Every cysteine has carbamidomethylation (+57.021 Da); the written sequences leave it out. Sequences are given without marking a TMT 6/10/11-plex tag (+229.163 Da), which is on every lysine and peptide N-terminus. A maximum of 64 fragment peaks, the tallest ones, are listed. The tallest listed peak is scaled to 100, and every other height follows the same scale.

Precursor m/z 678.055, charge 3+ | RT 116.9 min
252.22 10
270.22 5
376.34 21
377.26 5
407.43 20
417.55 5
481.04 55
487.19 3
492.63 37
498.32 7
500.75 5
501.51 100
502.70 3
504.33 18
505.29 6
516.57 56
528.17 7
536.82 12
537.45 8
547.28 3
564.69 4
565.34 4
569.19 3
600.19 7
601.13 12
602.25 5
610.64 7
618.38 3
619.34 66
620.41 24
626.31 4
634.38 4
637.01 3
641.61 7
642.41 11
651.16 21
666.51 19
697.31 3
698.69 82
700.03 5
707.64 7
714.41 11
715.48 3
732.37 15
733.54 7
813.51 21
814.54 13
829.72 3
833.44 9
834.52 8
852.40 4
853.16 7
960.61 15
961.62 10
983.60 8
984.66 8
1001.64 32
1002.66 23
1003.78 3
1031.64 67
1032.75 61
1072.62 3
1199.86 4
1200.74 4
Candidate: QIGADVFAPATIDQK
P(correct): 0.99
Runners-up: none found
Modifications: only the fixed ones
Share of listed intensity explained: 71%
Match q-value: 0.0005
From protein: dihydropyrimidine dehydrogenase (NADP(+)) (PAPYR_2780, A0ABQ8UP25)
Residues: 435-449
Specificity: one end was not made by the enzyme
Order not shown by the fragments: Q1-D5, P9-A10
What each peak is: 376.34 is y1; 504.33 is y2; 619.34 is y3; 732.37 is y4; 833.44 is y5; 1001.64 is y7; 501.51 is y7²⁺; 1072.62 is y8; 536.82 is y8²⁺; 714.41 is b5; 813.51 is b6; 407.43 is b6²⁺; 960.61 is b7; 481.04 is b7²⁺; 1031.64 is b8; 516.57 is b8²⁺; 707.64 is b12²⁺; 983.60 is y7-H2O; 698.69 is b12-H2O²⁺; 651.16 is b11²⁺ or y10-H2O²⁺; 377.26 is y1 M+1; 505.29 is y2 M+1; 620.41 is y3 M+1; 733.54 is y4 M+1; 814.54 is b6 M+1; 961.62 is b7 M+1; 1002.66 is y7 M+1

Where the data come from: Sampled organism(s): Paratrimastix pyriformis. Sample conditions: material: cells; tmt channels: differential centrifugation subcellular fractions (LOPIT). Digestion of the proteins employed trypsin. Instrument = Orbitrap Fusion; fragmentation = CID. Fragment m/z values are accurate only to about 0.5.